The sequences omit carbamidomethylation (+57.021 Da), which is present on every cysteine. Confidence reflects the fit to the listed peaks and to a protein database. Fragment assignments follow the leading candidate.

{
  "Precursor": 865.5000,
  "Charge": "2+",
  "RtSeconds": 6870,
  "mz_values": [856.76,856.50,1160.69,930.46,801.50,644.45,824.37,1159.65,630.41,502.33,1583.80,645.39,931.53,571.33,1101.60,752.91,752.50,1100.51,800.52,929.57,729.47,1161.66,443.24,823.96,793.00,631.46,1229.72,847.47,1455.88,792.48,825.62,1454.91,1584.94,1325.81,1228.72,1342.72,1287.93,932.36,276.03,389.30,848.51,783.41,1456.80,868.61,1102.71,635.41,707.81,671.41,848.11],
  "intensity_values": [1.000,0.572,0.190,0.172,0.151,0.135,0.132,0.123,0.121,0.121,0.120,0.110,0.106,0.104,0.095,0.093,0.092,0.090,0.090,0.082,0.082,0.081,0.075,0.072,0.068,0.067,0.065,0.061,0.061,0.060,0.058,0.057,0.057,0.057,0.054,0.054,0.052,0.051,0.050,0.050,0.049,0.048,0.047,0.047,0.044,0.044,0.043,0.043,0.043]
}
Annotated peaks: 276.03 [y2+ +EK] | 389.30 [y3+ +L] | 502.33 [y4+ +L] | 630.41 [y5+ +Q] | 729.47 [y6+ +V] | 800.52 [y7+ +A] | 929.57 [y8+ +E] | 1159.65 [y10+ +TE] | 752.50 [y13++ +TDK] | 443.24 [b4+] | 571.33 [b5+ +K] | 801.50 [b7+ +TE] | 930.46 [b8+ +E] | 1100.51 [b10+ +AV] | 1228.72 [b11+ +Q] | 671.41 [b12++ +L] | 1454.91 [b13+ +L] | 1583.80 [b14+ +E] | 792.48 [b14++] | 635.41 [y11-H2O++] | 644.45 [a6+ or y11++] | 856.76 [prec-H2O++] | 631.46 [y5+ isotope] | 931.53 [b8+ isotope] | 1455.88 [b13+ isotope] | 1584.94 [b14+ isotope]
Potential peptides:
  LLTDKTEEAVQLLEK: 99%
Mods: none; Mass error: +19.9 ppm; Share of listed intensity explained: 60%; Backbone bonds with an ion: 11 of 14; Species: Desulfococcus multivorans; Order not shown by the fragments: T3-D4, T6-E7

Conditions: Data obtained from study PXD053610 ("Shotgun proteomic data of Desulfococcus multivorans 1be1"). Organism(s): Desulfococcus multivorans DSM 2059. Recorded for this sample: strain: 1be1 (DSM 2059); material: cells; extract: whole-cell lysate, tryptic digest (soluble proteins, shotgun). Cleavage enzyme: trypsin. What were the spectra measured on? Bruker Daltonics amaZon series. Fragment masses are of low resolution, good to about 0.5 m/z.